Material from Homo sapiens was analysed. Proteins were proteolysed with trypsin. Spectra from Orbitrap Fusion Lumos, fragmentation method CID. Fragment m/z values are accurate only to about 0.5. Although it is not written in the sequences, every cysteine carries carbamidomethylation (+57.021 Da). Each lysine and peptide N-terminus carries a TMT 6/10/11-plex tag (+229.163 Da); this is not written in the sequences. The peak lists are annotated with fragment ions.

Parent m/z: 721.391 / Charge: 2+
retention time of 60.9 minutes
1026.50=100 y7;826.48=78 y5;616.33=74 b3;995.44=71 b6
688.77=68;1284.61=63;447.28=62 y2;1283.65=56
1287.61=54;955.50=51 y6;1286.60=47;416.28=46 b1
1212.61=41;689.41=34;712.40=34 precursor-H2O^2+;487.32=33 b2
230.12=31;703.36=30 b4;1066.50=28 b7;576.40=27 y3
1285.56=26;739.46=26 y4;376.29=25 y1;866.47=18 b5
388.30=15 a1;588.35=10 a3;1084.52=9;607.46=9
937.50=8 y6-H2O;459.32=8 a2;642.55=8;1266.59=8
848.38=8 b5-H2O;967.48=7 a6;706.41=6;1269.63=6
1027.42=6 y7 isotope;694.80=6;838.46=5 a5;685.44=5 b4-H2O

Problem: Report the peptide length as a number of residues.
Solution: Number of residues: 8.

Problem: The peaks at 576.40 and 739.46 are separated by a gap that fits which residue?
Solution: They sit 163.06 apart, and that matches tyrosine (Y) (residue mass 163.06).

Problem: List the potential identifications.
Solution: WAESYEAK
Estimated confidence: 99%
Other candidates: none close